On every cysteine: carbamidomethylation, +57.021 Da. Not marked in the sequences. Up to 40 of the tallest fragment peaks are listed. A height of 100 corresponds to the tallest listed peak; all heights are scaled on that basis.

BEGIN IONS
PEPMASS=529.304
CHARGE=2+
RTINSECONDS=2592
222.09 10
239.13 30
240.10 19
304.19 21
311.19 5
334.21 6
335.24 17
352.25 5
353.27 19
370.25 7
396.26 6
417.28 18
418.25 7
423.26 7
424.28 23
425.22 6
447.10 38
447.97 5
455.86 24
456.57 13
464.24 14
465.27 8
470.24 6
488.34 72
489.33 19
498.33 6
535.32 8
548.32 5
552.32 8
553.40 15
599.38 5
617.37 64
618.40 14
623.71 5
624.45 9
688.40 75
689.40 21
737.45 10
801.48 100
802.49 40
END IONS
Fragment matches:
y2 +RE: 304.19
y3 +I: 417.28
y4 +A: 488.34
y5 +E: 617.37
y6 +A: 688.40
y7 +L: 801.48
b3 +QKL: 370.25
b8^2: 455.86
y4-H2O: 470.24
y5-H2O: 599.38
b2-H2O: 239.13
b3-H2O: 352.25
b3-NH3: 353.27
b4-H2O: 423.26
b4-NH3: 424.28
b5-H2O: 552.32
b5-NH3: 553.40
b6-NH3: 624.45
b7-NH3: 737.45
y3+i: 418.25
b4-NH3+i: 425.22
y4+i: 489.33
y5+i: 618.40
y6+i: 689.40
y7+i: 802.49
Possible sequences:
- QKLAEAIRE (firm, 99%)
Chemical formula: C45H80N14O15
Share of listed intensity explained: 79%
Bonds covered: 7 of 8
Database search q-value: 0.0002
Organism: Schizosaccharomyces pombe
Measured neutral mass: 1056.593 Da
Order not fixed by the main ion series: Q1-K2

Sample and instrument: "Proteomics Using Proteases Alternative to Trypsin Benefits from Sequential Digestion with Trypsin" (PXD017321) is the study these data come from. The sample was sourced from Schizosaccharomyces pombe OY26. Conditions of this sample: strain: oy26; material: whole cell lysate; extract: in-gel digest with GluC. Proteolytic enzyme: Glu-C. MS/MS on LTQ Orbitrap Elite, fragmentation by CID. MS2 resolution: low (0.5 m/z tolerance).